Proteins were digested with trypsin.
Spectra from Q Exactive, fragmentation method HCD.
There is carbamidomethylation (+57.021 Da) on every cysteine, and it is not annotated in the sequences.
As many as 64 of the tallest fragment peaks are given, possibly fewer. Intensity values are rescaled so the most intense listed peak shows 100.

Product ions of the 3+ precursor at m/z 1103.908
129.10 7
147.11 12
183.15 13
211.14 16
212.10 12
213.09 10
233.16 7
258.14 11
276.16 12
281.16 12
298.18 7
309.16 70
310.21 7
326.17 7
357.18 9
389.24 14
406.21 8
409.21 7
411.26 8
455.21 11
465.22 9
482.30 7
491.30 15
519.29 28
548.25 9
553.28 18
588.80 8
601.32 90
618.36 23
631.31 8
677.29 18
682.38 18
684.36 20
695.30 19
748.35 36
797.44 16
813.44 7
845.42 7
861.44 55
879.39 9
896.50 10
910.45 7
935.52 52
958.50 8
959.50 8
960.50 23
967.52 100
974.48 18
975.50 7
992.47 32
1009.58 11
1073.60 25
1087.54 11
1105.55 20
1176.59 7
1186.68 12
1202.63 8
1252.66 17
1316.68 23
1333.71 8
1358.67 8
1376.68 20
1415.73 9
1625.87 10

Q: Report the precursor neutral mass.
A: M = (m/z − 1.00728) × 3 = 3308.702 Da.

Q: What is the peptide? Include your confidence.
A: FIGM(+15.99)TEPSIIAAEPPNPLVNELVIM(+15.99)PDIEK
Posterior probability: 0.99

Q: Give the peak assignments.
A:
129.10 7 y1-18
147.11 12 y1
183.15 13 internal-PL-28
211.14 16 internal-PL
212.10 12 internal-PN
213.09 10 internal-PD
233.16 7 a2
258.14 11 y2-18
276.16 12 y2
281.16 12 unassigned
298.18 7 internal-PSI
309.16 70 internal-PPN
310.21 7 internal-PLV
326.17 7 internal-PDI
357.18 9 internal-NEL
389.24 14 y3
406.21 8 internal-PPNP
409.21 7 unassigned
411.26 8 internal-PSII
455.21 11 internal-PDIE
465.22 9 b4
482.30 7 internal-PSIIA
491.30 15 unassigned
519.29 28 internal-PPNPL
548.25 9 b5-18
553.28 18 unassigned
588.80 8 unassigned
601.32 90 y5
618.36 23 internal-PPNPLV
631.31 8 b6-64
677.29 18 b6-18
682.38 18 unassigned
684.36 20 y6-64
695.30 19 b6
748.35 36 y6
797.44 16 y7-64
813.44 7 y14^2+
845.42 7 unassigned
861.44 55 y7
879.39 9 b8
896.50 10 y8-64
910.45 7 unassigned
935.52 52 y17-64^2+
958.50 8 y17-18^2+
959.50 8 unassigned
960.50 23 y8
967.52 100 y17^2+
974.48 18 unassigned
975.50 7 unassigned
992.47 32 b9
1009.58 11 unassigned
1073.60 25 y9
1087.54 11 b10-18
1105.55 20 b10
1176.59 7 b11
1186.68 12 unassigned
1202.63 8 y10
1252.66 17 unassigned
1316.68 23 y11
1333.71 8 unassigned
1358.67 8 b13-18
1376.68 20 b13
1415.73 9 y12
1625.87 10 y14